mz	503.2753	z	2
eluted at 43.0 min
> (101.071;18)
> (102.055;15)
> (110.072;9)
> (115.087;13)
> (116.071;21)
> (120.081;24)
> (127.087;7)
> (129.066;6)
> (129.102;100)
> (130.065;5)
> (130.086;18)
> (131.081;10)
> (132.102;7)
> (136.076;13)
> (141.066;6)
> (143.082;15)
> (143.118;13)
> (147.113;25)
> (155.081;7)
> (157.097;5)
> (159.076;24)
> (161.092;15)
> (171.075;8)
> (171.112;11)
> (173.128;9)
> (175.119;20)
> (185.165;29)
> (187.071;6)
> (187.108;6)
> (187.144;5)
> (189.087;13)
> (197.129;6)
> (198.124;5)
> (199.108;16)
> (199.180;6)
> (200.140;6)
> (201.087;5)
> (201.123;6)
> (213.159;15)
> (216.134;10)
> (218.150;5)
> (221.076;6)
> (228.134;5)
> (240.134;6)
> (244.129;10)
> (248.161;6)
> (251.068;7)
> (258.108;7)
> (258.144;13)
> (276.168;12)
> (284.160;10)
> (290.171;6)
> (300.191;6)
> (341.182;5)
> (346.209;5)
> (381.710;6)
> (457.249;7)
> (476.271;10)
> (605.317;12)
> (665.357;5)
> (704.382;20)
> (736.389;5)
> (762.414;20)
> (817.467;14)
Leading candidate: [Carbamidomethyl]-VSPTAAFQK
Confidence: very likely, 85%
Close rivals: something else (long shot, 15%)
Mods: carbamidomethylation on the N-terminus
Chemical formula: C45H72N12O14
Precursor mass error: +6.9 ppm
Intensity explained: 34%
Bond coverage: 4 of 8
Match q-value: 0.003
Protein match: Acyl carrier protein (D9Q98_001590, A0A9D4YZH6)
Position in protein: 66-74
Organism: Chlorella vulgaris
Peaks accounted for: 101.071 [imm. Q], 120.081 [imm. F], 129.102 [a1], 130.086 [y1-NH3], 147.113 [y1], 157.097 [b1], 216.134 [a2], 244.129 [b2], 258.144 [y2-NH3], 341.182 [b3], 381.710 [y7(2+)], 665.357 [y6], 762.414 [y7]

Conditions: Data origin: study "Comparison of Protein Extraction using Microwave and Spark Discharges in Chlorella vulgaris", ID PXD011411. Organism: Chlorella vulgaris. The sample: material: whole cells; treatment: spark discharge; extract: pellet; time: directly processed. Protein digestion was performed with trypsin. The spectra come from Q Exactive, and fragmentation was by HCD.